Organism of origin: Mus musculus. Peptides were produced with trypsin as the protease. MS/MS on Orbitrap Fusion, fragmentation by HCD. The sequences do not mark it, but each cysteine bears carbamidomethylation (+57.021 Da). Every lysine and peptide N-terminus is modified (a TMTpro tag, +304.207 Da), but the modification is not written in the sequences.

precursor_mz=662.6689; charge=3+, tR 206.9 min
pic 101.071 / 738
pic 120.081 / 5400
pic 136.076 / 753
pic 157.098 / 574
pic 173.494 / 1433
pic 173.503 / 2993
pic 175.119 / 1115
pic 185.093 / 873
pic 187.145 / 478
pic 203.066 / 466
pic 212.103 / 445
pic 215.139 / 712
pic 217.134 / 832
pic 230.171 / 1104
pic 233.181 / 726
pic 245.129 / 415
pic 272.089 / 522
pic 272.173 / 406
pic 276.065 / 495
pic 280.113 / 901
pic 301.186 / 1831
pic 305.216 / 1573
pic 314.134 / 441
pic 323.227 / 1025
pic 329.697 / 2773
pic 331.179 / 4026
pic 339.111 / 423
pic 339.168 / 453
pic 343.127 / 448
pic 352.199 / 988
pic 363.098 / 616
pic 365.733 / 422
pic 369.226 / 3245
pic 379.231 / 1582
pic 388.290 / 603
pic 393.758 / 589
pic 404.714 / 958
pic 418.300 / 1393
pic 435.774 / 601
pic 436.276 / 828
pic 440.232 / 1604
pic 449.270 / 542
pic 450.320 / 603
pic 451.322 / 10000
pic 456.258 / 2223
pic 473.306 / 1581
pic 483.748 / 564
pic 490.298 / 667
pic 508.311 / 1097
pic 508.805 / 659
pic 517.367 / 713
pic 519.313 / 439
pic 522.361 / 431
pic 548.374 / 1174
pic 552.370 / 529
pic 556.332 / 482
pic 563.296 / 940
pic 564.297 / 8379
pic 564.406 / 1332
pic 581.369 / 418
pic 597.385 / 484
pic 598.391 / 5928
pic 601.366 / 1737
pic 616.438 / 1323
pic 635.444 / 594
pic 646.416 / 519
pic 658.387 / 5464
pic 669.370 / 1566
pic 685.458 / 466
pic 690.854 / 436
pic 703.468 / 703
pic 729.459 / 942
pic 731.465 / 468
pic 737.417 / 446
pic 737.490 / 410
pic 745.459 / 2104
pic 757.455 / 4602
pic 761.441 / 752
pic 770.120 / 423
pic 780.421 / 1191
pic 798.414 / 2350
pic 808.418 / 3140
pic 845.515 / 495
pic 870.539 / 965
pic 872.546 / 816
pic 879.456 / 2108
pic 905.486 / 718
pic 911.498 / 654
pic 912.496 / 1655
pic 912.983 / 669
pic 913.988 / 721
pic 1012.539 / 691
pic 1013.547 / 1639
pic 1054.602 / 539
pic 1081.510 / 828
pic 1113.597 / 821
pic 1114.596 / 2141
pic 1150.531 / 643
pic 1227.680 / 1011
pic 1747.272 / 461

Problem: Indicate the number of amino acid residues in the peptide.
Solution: Number of residues: 12.

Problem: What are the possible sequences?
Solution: GSDPFASDCFFK [0.99]

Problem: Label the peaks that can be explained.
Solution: 451.322 y1 | 598.391 y2 | 745.459 y3 | 905.486 y4 | 449.270 b2 | 564.297 b3 | 808.418 b5 | 879.456 b6 | 1081.510 b8 | 581.369 y2-NH3 | 780.421 a5 | 363.098 internal SDC | 120.081 F immonium | 305.216 intact tag

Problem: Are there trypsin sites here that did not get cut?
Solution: It has none.

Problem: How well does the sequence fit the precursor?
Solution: From the calculated m/z, 662.6689, an error of -0.1 ppm follows.